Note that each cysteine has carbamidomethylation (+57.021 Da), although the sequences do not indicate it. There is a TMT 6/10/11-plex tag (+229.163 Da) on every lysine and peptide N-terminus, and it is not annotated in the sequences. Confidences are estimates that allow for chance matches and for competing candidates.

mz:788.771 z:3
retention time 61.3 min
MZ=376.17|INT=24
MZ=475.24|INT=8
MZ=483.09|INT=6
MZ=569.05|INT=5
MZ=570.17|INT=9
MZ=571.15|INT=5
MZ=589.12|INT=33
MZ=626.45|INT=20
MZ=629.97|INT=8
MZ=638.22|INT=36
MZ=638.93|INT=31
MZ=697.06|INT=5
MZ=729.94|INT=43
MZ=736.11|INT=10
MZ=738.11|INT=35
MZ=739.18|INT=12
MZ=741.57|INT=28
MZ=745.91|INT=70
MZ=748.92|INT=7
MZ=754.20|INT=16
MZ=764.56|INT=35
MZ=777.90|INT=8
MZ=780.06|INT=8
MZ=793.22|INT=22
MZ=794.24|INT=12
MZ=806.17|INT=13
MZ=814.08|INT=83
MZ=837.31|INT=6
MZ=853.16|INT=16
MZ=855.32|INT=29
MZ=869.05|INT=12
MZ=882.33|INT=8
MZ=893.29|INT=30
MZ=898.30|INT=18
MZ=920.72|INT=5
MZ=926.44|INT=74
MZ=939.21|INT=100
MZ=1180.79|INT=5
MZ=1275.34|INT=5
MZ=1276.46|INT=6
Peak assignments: y1 +K = 376.17, y3 +PP = 570.17, y5 +PA = 738.11, y6 +V = 837.31, y12++ = 780.06, b9++ = 764.56, b10++ +V = 814.08, b12++ +PA = 898.30, b11-H2O++ = 853.16, y5 iso1 = 739.18
Best match: KFAFDACNDVPAPPK (confidence 90%)
Elemental formula: C100[13C]12H173N22[15N]3O28S; Theoretical neutral mass: 2363.2916 Da; Matched intensity: 27%; Cleavages seen: 5 of 14; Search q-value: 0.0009

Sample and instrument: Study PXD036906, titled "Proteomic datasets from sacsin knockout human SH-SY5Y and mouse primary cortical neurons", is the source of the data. Sample origin: Mus musculus. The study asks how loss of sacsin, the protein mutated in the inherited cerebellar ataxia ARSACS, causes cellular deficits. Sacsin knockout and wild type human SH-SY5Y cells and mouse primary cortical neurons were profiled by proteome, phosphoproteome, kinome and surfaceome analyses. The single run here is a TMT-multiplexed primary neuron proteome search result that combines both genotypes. The proteins were cleaved with trypsin. Dissociation method: CID. Expect fragment mass errors of up to 0.5 m/z.